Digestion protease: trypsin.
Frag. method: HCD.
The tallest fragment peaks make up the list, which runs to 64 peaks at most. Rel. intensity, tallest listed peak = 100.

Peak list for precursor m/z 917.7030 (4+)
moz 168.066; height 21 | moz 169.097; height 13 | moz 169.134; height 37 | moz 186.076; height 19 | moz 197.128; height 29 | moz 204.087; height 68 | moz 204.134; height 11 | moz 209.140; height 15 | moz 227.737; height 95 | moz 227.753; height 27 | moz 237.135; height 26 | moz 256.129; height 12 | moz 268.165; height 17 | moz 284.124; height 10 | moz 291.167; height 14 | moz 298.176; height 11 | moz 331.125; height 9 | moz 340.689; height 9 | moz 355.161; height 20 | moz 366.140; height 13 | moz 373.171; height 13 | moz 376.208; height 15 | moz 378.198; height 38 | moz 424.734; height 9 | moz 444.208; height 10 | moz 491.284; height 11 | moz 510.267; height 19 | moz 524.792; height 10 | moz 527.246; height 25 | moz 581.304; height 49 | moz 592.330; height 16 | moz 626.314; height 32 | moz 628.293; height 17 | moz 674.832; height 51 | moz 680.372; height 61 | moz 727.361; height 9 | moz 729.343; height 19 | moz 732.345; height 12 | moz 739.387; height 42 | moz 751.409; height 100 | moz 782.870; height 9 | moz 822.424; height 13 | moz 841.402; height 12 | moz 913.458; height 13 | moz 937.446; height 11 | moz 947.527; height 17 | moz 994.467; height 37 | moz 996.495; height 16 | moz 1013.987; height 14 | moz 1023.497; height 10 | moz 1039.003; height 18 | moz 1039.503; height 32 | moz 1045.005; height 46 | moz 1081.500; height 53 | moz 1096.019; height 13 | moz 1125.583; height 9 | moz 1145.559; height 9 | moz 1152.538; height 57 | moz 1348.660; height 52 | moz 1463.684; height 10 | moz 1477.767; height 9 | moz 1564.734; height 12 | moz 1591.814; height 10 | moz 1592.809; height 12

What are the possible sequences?
HVSSVAVAPVTSENVNPASSGITDPVASGDTETLSSGK [near certain, 99%]

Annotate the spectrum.
751.409	b8
680.372	b7
1152.538	y12
1081.500	y11
1348.660	y14
674.832	y14(2+)
581.304	b6
739.387	b15(2+)
378.198	y4
169.134	internal PV-CO
994.467	y10
1039.503	y22(2+) 13C
197.128	internal PV
237.135	b2
527.246	internal PVASGD
510.267	b5
1039.003	y22(2+)
947.527	b10
268.165	internal VAP
628.293	internal PVTSEN
592.330	y6
376.208	b8(2+)
209.140	a2
291.167	y3
822.424	y8
169.097	internal AP
1096.019	y23(2+)
1564.734	y16
732.345	y15(2+)
256.129	internal PAS
1592.809	b16 13C
298.176	internal PVT
937.446	y9
491.284	y5
204.134	y2
524.792	b11(2+)
1591.814	b16
1463.684	y15
424.734	b9(2+)
1477.767	b15
331.125	internal SEN
1145.559	y24(2+)
340.689	b7(2+)
782.870	y16(2+)

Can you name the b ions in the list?
b2, b5, b6, b7, b8, b9, b10, b11, b15 and b16.

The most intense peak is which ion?
Ion b8 is the peak at m/z 751.409: the first 8 residues (HVSSVAVA), charge 1+.

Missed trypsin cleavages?
Missed cleavages: none.